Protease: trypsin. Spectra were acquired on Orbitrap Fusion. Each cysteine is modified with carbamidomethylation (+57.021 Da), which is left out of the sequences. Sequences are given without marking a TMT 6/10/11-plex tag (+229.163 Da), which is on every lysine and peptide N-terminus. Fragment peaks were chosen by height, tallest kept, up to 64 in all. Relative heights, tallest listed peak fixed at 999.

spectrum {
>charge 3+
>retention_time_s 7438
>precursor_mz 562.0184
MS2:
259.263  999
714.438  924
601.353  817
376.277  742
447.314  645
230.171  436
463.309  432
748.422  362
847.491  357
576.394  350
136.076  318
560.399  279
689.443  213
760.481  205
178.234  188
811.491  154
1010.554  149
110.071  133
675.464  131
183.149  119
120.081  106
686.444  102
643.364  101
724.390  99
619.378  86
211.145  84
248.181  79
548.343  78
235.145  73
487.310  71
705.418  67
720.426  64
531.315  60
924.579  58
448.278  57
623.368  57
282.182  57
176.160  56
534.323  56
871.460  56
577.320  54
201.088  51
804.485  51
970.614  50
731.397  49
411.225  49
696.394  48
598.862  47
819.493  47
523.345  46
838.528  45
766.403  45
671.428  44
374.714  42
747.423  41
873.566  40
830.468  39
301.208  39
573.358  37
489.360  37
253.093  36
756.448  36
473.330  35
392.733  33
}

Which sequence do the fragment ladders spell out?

Precursor record: m/z 562.0184 | charge 3+ | neutral mass 1683.033 Da.

y ions in order from the C-terminus, measured from water plus a proton (19.018):
y1 376.277: +357.259 = K(+229.16)
y2 447.314: +71.037 = A
y3 560.399: +113.085 = L/I
y4 689.443: +129.044 = E
y5 760.481: +71.038 = A
y6 873.566: +113.085 = L/I
y7 970.614: +97.048 = P
Last y ion to whole peptide (MH+): 713.43 = a gap, left open

b series, read from the N-terminus, beginning at a proton (1.007):
b(n) 487.310: +486.303 = a gap that may be R + T, after taking off the terminal +229.16 (this step gives no order)
b(n) 601.353: +114.043 = N
b(n) 714.438: +113.085 = L/I
b(n) 811.491: +97.053 = P
b(n) 924.579: +113.088 = L/I

These steps get as far as [gap 486.303]NLPLAELAK, leaving the gaps open. L = Leu or Ile.

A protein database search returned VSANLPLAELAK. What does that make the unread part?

[+229.1629]-VSA accounts for the 486.303 gap (calc. 486.300).
Calculated mass 1683.034 Da; observed 1683.033 Da.

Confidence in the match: very high
Matched peaks: b5 = 714.438 | b4 = 601.353 | y1 = 376.277 | y2 = 447.314 | cleaved tag = 230.171 | y3 = 560.399 | y4 = 689.443 | y5 = 760.481 | b6 = 811.491 | LP-CO internal = 183.149 | a5 = 686.444 | LP internal = 211.145 | b3 = 487.310 | b7 = 924.579 | PLA internal = 282.182 | AE internal = 201.088 | y7 = 970.614 | PLAE internal = 411.225 | y4-H2O = 671.428 | y6 = 873.566 | a4 = 573.358